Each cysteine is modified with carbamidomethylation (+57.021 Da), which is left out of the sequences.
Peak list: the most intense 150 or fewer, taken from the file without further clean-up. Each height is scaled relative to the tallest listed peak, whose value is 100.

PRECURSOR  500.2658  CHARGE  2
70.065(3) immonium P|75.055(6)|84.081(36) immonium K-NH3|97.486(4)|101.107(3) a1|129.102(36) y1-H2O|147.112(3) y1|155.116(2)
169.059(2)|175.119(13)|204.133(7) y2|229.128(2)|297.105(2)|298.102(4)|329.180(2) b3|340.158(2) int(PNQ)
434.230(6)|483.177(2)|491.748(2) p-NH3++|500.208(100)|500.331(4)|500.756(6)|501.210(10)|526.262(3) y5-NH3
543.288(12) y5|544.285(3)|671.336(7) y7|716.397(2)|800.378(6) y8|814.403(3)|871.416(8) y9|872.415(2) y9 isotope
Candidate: KAEGAPNQGK [very high, 99%]
Chemical formula: C41H70N14O15; Error: +2.5 ppm; Matched intensity: 44%; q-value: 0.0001; Protein match: Ribosome-binding protein 1 (Rrbp1, Q99PL5); Position in protein: 772-781; Protein's organism: Mus musculus; Measured neutral mass: 998.517 Da; Order not fixed by the main ion series: G4-A5, P6-Q8

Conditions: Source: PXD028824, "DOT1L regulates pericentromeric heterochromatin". Organism: Mus musculus. Recorded for this sample: material: embryonic stem cells. Digestion was done with trypsin. MS/MS acquired on Q Exactive Plus.